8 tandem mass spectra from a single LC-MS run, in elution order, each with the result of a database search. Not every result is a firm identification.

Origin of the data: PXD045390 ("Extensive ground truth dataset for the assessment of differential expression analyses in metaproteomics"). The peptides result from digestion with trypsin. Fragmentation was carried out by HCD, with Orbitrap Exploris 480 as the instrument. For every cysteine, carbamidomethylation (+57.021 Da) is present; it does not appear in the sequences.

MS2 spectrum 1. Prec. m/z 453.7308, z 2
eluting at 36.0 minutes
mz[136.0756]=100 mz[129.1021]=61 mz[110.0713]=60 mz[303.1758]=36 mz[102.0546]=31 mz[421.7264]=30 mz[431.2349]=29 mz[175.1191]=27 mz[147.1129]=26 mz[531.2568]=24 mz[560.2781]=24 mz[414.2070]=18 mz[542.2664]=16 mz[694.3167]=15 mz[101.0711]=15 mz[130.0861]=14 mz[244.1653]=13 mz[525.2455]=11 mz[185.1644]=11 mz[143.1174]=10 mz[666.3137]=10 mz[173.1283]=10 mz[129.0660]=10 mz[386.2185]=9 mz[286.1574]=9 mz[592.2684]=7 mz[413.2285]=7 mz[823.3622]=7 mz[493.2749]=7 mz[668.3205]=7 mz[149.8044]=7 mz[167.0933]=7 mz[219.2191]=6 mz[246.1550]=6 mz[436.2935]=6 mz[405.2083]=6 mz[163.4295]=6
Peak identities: none made
Match: unidentified

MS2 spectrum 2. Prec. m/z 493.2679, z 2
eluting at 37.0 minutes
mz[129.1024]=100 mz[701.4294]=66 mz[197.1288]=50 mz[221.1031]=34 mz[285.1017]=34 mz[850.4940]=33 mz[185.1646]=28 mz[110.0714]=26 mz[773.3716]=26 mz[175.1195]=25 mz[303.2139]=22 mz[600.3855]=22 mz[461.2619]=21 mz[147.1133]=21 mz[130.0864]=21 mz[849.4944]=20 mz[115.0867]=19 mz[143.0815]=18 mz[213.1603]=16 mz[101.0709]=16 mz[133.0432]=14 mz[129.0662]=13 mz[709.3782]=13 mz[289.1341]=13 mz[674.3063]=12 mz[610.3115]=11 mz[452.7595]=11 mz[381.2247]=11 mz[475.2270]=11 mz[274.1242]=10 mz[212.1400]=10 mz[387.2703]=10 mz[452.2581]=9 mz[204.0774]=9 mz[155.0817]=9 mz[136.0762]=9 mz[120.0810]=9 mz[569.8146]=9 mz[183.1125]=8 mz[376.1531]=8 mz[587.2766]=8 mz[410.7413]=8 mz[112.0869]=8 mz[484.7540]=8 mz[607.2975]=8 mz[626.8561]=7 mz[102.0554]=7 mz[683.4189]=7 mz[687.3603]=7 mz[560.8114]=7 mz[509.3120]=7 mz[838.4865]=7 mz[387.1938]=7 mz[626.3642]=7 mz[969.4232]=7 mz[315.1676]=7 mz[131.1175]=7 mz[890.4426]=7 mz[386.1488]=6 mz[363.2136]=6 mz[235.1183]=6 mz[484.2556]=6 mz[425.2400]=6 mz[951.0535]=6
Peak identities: 175.12 -> y1+ +R; 387.27 -> y3+ +VL; 600.39 -> y5+ +NV; 701.43 -> y6+ +T; 838.49 -> y7+ +H; 285.10 -> b2+ +M(ox)H; 386.15 -> b3+ +T; 683.42 -> y6-H2O+; 410.74 -> y7-H2O++; 221.10 -> b2-CH4SO+; 484.26 -> precursor-H2O++; 484.75 -> precursor-NH3++; 315.17 -> int. TNV; 110.07 -> immonium H; 112.09 -> immonium R-NH3
Match: M(ox)HTNVVLR
Conf.: likely, 80%
Other possibilities: anything else (long shot, 20%)

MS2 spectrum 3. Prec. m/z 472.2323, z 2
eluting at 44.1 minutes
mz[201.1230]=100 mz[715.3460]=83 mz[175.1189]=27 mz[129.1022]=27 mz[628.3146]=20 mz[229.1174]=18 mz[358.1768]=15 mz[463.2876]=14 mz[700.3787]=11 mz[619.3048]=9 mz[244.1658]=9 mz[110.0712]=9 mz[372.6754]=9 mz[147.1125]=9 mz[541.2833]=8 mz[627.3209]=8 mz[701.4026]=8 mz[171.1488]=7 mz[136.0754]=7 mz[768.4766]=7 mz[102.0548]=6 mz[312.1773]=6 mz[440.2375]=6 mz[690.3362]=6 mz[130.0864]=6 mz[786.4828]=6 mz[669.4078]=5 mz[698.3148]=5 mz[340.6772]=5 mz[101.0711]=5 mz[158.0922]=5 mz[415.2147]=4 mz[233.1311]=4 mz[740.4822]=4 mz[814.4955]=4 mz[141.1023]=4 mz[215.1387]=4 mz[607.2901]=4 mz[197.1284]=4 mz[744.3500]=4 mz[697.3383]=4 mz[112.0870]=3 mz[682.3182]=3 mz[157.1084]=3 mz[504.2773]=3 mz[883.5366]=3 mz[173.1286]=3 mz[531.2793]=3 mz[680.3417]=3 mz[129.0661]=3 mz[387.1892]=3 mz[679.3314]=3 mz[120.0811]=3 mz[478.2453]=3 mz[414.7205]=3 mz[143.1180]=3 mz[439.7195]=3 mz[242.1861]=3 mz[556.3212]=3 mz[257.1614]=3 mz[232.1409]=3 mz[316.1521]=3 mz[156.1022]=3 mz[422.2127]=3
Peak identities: 175.12 -> y1+ +R; 628.31 -> y6+; 201.12 -> b2+ +TV; 316.15 -> b3+ +D; 682.32 -> b7+; 157.11 -> y1-H2O+; 158.09 -> y1-NH3+; 173.13 -> a2+; 110.07 -> immonium H; 112.09 -> immonium R-NH3
Match: TVDGHATSR
Conf.: long shot, 25%
Other possibilities: anything else (likely, 75%)
Probably co-isolated: RALQSLVR (2+, m/z 471.80): 556.32 -> b5+; 669.41 -> b6+; 768.48 -> b7+; 786.48 -> y7+

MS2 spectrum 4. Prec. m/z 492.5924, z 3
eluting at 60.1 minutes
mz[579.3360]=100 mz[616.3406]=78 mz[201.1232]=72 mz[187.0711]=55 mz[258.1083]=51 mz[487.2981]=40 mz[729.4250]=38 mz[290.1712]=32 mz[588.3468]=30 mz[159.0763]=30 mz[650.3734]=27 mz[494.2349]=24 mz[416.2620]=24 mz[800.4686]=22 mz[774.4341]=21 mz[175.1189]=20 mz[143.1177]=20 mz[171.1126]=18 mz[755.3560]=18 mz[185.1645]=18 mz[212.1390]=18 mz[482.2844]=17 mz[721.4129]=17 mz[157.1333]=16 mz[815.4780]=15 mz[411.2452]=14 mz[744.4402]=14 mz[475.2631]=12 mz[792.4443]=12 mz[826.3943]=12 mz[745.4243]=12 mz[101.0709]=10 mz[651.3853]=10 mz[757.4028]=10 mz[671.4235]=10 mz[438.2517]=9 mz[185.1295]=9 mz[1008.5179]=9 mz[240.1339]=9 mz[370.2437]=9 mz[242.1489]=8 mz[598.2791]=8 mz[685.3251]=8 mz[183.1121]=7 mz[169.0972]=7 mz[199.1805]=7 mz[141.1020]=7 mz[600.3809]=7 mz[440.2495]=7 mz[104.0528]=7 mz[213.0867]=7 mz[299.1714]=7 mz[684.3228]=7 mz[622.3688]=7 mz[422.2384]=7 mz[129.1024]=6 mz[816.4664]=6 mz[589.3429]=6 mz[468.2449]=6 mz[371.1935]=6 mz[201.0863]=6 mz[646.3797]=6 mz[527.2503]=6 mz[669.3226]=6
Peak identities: 175.12 -> y1+ +R; 416.26 -> y4+ +GLA; 579.34 -> y5+ +Y; 290.17 -> y5++; 650.37 -> y6+ +A; 721.41 -> y7+ +A; 185.13 -> b2+ +AL; 755.36 -> b8+; 826.39 -> b9+ +A; 157.13 -> a2+; 242.15 -> int. GLA; 258.11 -> int. AAD
Match: ALSPEAADAAYGLAR
Conf.: toss-up, 55%
Other possibilities: anything else (toss-up, 45%)

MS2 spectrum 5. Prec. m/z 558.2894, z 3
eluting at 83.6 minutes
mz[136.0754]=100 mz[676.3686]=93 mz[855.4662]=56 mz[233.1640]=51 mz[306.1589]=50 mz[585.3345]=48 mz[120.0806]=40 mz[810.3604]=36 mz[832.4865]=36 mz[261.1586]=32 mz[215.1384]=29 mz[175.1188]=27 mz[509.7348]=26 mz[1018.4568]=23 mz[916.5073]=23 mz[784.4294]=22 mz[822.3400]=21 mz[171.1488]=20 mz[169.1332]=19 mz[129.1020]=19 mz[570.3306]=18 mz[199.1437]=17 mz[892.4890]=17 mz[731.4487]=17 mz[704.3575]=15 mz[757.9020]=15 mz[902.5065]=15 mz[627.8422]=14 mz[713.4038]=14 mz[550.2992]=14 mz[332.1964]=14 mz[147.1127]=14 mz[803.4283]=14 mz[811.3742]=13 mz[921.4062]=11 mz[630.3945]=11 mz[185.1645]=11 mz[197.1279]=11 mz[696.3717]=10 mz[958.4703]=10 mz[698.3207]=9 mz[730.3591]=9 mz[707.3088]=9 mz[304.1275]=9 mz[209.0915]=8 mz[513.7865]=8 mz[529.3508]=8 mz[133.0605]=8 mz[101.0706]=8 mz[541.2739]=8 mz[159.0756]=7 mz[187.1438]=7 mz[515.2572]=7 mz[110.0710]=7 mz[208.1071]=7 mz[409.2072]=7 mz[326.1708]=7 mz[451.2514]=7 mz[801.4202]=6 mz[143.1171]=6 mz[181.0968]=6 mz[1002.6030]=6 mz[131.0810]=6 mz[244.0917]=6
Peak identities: 175.12 -> y1+ +R; 513.79 -> y9++; 570.33 -> y10++ +I; 627.84 -> y11++ +D; 676.37 -> y12++ +P; 451.25 -> y12+++; 757.90 -> y13++ +Y; 801.42 -> y14++ +S; 159.08 -> b2+ +AS; 304.13 -> b3-H2O+; 855.47 -> b8-H2O+; 131.08 -> a2+; 326.17 -> int. PDI; 136.08 -> immonium Y
Match: ASYPDILLAGPERDR
Conf.: very likely, 90%
PTMs: none; Chemical formula: C73H117N21O24; Cleavages seen: 7 of 14

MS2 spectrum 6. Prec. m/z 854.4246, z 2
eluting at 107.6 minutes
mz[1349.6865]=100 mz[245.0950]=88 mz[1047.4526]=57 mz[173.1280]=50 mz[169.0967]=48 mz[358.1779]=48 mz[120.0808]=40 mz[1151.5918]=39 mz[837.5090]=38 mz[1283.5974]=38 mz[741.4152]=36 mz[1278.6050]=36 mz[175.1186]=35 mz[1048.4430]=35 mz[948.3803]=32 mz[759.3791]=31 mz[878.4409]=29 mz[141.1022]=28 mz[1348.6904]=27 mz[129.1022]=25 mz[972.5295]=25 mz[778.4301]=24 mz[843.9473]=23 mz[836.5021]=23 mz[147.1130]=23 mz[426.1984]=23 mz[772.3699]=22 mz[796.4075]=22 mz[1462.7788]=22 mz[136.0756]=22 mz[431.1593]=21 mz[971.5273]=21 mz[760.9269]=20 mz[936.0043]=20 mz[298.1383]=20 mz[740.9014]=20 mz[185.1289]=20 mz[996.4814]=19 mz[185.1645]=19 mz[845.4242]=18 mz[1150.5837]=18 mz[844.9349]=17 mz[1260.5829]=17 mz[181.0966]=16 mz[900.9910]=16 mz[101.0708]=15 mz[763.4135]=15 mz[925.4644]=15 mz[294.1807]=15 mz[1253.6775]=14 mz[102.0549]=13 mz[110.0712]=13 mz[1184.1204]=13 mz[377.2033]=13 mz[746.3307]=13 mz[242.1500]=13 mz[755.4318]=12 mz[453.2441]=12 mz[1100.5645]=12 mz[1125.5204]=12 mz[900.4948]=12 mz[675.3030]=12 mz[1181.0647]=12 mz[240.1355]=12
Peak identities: none made
Match: no confident match

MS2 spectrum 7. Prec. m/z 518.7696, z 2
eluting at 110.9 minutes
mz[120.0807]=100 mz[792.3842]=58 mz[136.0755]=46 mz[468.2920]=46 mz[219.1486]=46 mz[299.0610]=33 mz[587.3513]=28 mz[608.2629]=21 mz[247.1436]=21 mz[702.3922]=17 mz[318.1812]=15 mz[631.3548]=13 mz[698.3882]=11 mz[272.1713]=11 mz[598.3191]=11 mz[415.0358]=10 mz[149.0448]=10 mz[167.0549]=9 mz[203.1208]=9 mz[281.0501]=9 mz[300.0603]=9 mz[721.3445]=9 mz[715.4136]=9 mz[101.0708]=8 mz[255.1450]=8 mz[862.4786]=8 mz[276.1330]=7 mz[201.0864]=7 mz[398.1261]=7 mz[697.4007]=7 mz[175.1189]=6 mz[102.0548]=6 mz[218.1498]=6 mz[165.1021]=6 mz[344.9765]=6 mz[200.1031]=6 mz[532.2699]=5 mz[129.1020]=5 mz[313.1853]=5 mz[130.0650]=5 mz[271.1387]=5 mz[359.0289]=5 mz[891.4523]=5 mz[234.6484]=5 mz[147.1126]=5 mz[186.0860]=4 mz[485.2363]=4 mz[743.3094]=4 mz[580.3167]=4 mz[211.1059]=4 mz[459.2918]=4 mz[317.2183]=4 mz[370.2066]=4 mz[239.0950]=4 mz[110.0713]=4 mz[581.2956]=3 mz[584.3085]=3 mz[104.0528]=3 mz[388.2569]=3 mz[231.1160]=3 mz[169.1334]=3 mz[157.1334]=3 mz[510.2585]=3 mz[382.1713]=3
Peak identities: none made
Match: no peptide assigned

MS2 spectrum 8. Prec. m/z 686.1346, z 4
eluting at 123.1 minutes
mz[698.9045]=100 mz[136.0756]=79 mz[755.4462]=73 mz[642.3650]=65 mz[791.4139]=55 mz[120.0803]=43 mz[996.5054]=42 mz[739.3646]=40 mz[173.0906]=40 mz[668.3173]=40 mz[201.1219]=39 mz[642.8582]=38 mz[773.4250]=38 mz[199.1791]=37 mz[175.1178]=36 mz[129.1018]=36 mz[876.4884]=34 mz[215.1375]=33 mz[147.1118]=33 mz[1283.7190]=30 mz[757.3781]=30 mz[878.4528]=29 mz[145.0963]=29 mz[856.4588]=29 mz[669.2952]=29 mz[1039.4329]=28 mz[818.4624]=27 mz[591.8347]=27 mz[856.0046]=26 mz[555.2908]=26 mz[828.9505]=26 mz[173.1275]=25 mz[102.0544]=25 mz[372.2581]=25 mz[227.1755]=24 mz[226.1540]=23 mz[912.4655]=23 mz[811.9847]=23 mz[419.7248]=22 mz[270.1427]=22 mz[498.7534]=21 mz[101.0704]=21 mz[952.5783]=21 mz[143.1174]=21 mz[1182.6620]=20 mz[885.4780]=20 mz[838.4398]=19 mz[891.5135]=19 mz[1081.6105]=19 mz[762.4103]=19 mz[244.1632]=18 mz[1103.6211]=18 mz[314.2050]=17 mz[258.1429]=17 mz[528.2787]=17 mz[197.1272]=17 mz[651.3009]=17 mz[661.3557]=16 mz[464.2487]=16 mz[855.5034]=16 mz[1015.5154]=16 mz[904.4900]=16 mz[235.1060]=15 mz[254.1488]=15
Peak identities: none made
Match: unknown